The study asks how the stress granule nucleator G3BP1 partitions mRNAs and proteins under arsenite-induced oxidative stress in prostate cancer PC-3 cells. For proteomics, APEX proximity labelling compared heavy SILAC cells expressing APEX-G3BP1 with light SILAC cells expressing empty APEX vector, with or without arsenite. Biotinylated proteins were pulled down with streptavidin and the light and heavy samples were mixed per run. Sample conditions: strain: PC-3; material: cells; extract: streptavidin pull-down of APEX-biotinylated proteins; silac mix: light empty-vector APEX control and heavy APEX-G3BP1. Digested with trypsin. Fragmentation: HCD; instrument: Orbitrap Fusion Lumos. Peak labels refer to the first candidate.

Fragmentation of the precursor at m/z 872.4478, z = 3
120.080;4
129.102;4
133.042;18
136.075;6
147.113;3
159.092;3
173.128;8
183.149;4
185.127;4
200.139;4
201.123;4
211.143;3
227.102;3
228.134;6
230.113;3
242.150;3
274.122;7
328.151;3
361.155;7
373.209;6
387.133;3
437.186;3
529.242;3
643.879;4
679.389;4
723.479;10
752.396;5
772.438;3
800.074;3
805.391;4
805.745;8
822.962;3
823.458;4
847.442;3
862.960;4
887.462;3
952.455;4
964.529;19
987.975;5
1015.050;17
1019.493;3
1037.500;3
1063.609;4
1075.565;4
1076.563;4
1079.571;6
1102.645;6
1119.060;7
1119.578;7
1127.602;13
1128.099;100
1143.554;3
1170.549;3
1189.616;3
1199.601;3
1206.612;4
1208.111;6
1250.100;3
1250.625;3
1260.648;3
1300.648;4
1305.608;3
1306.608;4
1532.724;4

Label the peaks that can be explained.
- 133.042: imm(C(cam))
- 159.092: imm(W)
- 173.128: a2
- 185.127: y1
- 201.123: b2
- 227.102: internal-PE
- 228.134: internal-GVA
- 274.122: internal-LC[Carbamidomethyl]
- 328.151: internal-PET
- 361.155: b3
- 387.133: internal-C[Carbamidomethyl]PE
- 643.879: y12^2
- 679.389: y13^2
- 723.479: y7
- 752.396: y20^3
- 772.438: y14^2
- 805.745: y21^3
- 822.962: y15^2
- 823.458: y15^2 13C
- 862.960: y16-17^2
- 964.529: y17^2
- 1015.050: y18^2
- 1063.609: y10
- 1079.571: y19^2
- 1119.578: y20-17^2
- 1128.099: y20^2
- 1199.601: y21-17^2
- 1208.111: y21^2

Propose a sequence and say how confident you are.
SLC[Carbamidomethyl]PETWPTWAGR[Label:13C(6)15N(4)]PQDGVAVLVR[Label:13C(6)15N(4)], probability 99%